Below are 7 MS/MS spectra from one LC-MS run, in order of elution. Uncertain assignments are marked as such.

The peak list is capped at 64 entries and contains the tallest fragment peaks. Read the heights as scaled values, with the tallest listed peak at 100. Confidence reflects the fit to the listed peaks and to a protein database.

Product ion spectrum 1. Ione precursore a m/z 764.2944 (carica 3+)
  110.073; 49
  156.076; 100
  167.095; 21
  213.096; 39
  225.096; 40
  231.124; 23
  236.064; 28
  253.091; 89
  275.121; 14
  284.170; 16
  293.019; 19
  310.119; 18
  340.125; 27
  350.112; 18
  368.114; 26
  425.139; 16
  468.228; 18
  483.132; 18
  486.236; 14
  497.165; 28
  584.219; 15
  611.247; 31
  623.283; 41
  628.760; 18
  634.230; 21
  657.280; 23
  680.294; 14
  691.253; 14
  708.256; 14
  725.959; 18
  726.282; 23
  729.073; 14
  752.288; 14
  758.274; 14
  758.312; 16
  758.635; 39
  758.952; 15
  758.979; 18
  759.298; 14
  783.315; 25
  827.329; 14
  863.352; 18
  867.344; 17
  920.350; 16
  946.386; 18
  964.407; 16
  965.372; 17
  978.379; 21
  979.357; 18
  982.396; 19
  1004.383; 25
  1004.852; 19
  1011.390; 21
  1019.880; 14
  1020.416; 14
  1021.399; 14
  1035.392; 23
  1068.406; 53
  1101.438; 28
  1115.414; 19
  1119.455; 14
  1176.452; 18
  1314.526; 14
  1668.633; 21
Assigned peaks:
* 110.073 = imm H
* 156.076 = y1
* 225.096 = a2
* 253.091 = b2
* 284.170 = y2
* 340.125 = a3
* 350.112 = b3-H2O
* 368.114 = b3
* 425.139 = int. DH(cam)D
* 468.228 = y4-H2O
* 486.236 = y4
* 497.165 = int. HDED
* 611.247 = b5
* 623.283 = y5
* 628.760 = y10++
* 708.256 = b6-H2O
* 725.959 = y17+++
* 726.282 = b6
* 758.635 = precursor-NH3+++
* 783.315 = y12++
* 867.344 = y7
* 920.350 = b7
* 965.372 = y8-NH3
* 982.396 = y8
* 1011.390 = y16-NH3++
* 1019.880 = y16++
* 1035.392 = b8
* 1068.406 = b17++
* 1101.438 = y9-H2O
* 1119.455 = y9
Matches:
  DHDDKDH(cam)DHHDEDHSDKH	55%
  DHDDKDHDHH(cam)DEDHSDKH	5%
Positional isomers that this scan does not fully resolve.

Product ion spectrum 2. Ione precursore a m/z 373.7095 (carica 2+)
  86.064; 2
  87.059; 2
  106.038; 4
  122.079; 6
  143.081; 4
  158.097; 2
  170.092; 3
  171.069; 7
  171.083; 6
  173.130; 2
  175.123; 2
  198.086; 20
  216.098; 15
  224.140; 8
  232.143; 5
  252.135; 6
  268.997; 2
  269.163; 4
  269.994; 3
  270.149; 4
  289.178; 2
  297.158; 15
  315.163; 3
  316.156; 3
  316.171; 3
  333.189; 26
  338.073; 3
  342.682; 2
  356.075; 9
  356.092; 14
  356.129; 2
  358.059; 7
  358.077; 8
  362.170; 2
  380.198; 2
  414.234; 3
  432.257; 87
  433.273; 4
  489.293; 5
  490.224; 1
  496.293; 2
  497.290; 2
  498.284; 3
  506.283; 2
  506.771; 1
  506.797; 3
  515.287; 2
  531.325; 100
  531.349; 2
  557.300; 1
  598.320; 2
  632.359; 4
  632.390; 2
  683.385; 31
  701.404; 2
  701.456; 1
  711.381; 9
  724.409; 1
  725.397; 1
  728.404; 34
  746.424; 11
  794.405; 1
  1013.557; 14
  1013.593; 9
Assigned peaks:
* 198.086 = b2-H2O
* 216.098 = b2
* 232.143 = y2
* 297.158 = b3-H2O
* 315.163 = b3
* 316.156 = y3-NH3
* 333.189 = y3
* 414.234 = b4
* 432.257 = y4
* 515.287 = b5
* 531.325 = y5
Matches:
  (cam)-GTVVTGR	50%

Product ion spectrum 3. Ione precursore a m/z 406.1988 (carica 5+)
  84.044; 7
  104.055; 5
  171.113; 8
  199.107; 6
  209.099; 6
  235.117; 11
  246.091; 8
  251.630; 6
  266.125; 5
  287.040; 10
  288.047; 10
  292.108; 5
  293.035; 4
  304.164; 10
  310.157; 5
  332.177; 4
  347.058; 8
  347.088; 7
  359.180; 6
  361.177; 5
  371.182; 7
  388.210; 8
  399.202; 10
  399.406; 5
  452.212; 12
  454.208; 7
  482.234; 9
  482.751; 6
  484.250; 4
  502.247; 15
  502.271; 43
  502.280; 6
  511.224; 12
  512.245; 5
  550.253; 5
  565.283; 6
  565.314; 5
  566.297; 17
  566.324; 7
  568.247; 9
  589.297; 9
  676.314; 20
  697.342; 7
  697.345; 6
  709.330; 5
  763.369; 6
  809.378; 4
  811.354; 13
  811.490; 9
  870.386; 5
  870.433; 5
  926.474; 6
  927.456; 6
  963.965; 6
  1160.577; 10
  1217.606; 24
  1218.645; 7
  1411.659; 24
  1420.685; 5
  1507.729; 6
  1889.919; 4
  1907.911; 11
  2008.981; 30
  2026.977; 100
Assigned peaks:
* 84.044 = imm E-H2O
* 251.630 = y4++
* 304.164 = y2
* 310.157 = b3
* 454.208 = b9++
* 484.250 = y4-H2O
* 502.271 = y4
* 589.297 = y5
* 676.314 = y6
* 709.330 = b7
* 763.369 = b14++
* 926.474 = y8
* 1217.606 = y10
* 1420.685 = b13-H2O
* 1507.729 = b14-H2O
* 1907.911 = y17-H2O
* 2026.977 = precursor
Matches:
  TAHQSSPTPH(cam)IHSSPTER	65%

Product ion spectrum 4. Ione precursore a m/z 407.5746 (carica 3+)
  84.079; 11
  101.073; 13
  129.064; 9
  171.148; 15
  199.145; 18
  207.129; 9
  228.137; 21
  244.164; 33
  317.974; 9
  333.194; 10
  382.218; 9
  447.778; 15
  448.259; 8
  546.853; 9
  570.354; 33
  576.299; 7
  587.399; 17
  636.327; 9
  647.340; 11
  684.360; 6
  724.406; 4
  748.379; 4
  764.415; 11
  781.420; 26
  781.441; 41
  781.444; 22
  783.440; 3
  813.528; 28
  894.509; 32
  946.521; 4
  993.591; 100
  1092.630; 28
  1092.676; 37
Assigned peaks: nothing assigned
Matches: not identified

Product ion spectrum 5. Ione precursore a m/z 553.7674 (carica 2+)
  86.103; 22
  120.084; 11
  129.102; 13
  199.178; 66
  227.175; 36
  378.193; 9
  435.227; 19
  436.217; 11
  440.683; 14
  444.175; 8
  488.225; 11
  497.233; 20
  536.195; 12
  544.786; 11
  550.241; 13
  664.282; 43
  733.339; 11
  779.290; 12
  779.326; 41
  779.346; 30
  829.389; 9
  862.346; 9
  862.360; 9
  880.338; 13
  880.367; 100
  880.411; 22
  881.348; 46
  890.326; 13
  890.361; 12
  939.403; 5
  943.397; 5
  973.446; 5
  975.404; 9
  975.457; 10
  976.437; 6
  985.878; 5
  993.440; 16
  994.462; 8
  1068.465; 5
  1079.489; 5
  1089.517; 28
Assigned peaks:
* 129.102 = y1-H2O
* 199.178 = a2
* 227.175 = b2
* 378.193 = y4
* 435.227 = y5
* 440.683 = y9++
* 488.225 = y10-H2O++
* 497.233 = y10++
* 550.241 = y6
* 664.282 = y7
* 779.326 = y8
* 862.360 = y9-H2O
* 880.367 = y9
* 943.397 = b10-NH3
* 975.457 = y10-H2O
* 976.437 = y10-NH3
* 993.440 = y10
Matches:
  LLTN(deam)NDGSGSK	95%
From protein: Hop family adhesin HopQ (hopQ, A0AAE7TRM5)
Protein positions: 60-70
Organism: Helicobacter pylori

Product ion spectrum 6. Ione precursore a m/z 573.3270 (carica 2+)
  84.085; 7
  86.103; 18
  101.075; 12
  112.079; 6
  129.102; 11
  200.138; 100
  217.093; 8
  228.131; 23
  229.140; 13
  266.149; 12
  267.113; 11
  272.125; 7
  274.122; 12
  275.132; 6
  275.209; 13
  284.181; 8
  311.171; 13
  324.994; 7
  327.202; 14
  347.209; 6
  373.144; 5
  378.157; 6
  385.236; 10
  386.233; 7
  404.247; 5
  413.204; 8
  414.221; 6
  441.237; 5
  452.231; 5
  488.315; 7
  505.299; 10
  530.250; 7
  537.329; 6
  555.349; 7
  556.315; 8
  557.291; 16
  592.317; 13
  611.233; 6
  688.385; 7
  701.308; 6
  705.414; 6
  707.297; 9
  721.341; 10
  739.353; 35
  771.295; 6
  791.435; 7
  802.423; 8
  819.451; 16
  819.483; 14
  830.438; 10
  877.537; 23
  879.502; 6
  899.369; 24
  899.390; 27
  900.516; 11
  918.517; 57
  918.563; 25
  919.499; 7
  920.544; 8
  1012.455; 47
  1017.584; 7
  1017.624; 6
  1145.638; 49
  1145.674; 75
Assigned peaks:
* 129.102 = y1-H2O
* 200.138 = a2
* 228.131 = b2
* 275.209 = y2
* 327.202 = b3
* 386.233 = y3-H2O
* 404.247 = y3
* 441.237 = b4
* 505.299 = y4
* 592.317 = y5
* 688.385 = y6-NH3
* 705.414 = y6
* 802.423 = y7-NH3
* 819.451 = y7
* 900.516 = y8-H2O
* 918.517 = y8
* 1017.584 = y9
* 1145.638 = precursor
Matches:
  (cam)-AVVNISTEKK	90%

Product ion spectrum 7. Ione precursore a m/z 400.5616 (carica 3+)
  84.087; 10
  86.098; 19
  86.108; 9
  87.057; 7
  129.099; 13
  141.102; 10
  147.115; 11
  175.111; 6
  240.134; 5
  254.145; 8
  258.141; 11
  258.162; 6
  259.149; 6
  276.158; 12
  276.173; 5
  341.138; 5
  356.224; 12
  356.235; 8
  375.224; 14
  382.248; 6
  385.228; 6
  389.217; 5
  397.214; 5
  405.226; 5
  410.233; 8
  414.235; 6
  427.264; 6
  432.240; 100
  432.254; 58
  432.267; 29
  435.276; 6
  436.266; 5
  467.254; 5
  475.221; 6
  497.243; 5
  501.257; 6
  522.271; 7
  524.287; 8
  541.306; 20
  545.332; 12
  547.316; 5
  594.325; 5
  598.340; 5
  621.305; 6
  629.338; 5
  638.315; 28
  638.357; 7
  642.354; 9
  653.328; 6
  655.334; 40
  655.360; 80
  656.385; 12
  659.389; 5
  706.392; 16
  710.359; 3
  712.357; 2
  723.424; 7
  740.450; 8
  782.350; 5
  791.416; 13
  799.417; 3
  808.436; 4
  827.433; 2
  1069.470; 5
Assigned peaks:
* 86.098 = imm L/I
* 87.057 = imm N
* 141.102 = b2-H2O++
* 147.115 = y1
* 258.141 = y2-H2O
* 276.158 = y2
* 356.224 = b3
* 375.224 = y3
* 410.233 = b4-NH3
* 414.235 = y4-H2O
* 427.264 = b4
* 432.240 = y4
* 524.287 = b5-NH3
* 541.306 = b5
* 545.332 = y5
* 638.315 = b6-NH3
* 642.354 = y6-NH3
* 655.360 = b6
* 808.436 = b8-NH3
* 827.433 = y8-NH3
Matches:
  (cam)-KIGANNIGVEK	50%
  K(cam)IGANNIGVEK	15%
Positional isomers that this scan does not fully resolve.

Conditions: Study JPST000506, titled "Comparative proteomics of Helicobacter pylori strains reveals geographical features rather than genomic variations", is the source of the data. The study profiles the whole proteomes of 7 Helicobacter pylori strains by LC-MS/MS. It searches the data against a non-redundant tryptic peptide database built from 52 sequenced H. pylori genomes, so that strains without a sequenced genome can also be analysed. Strains are clustered by proteome profile and compared with genome-based clustering, and phosphorylation sites are identified. Experimental condition: organism: Helicobacter pylori. The protease here was trypsin.